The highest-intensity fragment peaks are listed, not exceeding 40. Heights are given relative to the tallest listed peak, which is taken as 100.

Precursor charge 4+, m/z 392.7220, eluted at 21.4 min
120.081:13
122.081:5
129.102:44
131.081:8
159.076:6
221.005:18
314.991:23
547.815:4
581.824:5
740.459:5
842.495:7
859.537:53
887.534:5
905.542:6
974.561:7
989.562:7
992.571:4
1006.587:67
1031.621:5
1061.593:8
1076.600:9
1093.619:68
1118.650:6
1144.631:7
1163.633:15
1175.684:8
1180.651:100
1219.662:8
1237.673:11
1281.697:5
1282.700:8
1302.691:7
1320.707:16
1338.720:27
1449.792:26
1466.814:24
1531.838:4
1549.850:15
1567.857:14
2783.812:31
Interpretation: TKGTSSFGKRRNKT (prob. 99%)
Modifications: none | Elemental formula: C65H114N24O21 | Share of listed intensity explained: 61% | Bonds covered: 7 of 13 | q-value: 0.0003 | Stretches of unproven order: F7-N12, K13-T14
Explained peaks:
1006.587 → y8
1093.619 → y9
1180.651 → y10
1281.697 → y11
1338.720 → y12
1466.814 → y13
1320.707 → b12
842.495 → y7-NH3
989.562 → y8-NH3
1076.600 → y9-NH3
1163.633 → y10-NH3
581.824 → y10-H2O(2+)
1449.792 → y13-NH3
1302.691 → b12-H2O
1567.857 → precursor
131.081 → int GT-CO
159.076 → int GT
120.081 → Imm-F
1282.700 → y11 M+1

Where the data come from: Organism: Bos taurus. Protease digestion: not performed.